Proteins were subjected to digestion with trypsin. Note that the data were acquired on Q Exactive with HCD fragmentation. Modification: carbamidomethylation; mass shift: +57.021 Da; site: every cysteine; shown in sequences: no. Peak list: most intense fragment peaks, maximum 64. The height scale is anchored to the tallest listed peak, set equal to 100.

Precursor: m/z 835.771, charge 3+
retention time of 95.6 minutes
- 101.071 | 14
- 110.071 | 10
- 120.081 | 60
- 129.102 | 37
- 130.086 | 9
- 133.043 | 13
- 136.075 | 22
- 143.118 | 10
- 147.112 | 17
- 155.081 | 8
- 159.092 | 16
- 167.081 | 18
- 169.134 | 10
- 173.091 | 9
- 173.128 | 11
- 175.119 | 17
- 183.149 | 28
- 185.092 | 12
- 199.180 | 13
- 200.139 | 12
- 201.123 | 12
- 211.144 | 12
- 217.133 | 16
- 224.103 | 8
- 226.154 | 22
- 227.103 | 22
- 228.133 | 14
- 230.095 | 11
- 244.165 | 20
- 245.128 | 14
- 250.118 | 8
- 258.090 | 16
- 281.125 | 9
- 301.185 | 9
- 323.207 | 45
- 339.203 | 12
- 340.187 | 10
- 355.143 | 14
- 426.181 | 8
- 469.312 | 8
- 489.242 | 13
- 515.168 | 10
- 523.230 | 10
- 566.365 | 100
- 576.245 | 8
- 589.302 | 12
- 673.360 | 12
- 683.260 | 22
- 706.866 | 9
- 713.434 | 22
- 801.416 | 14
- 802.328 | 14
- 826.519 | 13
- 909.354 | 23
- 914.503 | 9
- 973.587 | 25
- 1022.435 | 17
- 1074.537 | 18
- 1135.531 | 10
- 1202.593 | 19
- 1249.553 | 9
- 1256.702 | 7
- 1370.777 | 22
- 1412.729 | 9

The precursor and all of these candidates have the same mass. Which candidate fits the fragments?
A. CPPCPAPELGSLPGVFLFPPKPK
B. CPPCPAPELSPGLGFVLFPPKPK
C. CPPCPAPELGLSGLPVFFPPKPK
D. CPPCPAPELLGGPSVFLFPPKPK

CPPCPAPELLGGPSVFLFPPKPK, candidate D.

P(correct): 0.99
Peak labels: 120.081 -> imm F | 129.102 -> y1-18 | 130.086 -> y1-17 | 133.043 -> a1 | 147.112 -> y1 | 155.081 -> int GP | 167.081 -> int PS-18 | 185.092 -> int PS | 217.133 -> int FP-28 | 226.154 -> y2-18 | 227.103 -> int PE | 228.133 -> int LGG | 230.095 -> a2 | 244.165 -> y2 | 245.128 -> int FP | 258.090 -> b2 | 323.207 -> int PPK | 340.187 -> int PEL | 355.143 -> b3 | 426.181 -> int PCPA | 469.312 -> y4 | 515.168 -> b4 | 523.230 -> int PPCPA | 566.365 -> y5 | 683.260 -> b6 | 713.434 -> y6 | 826.519 -> y7 | 909.354 -> b8 | 973.587 -> y8 | 1022.435 -> b9 | 1135.531 -> b10 | 1249.553 -> b12 | 1370.777 -> y13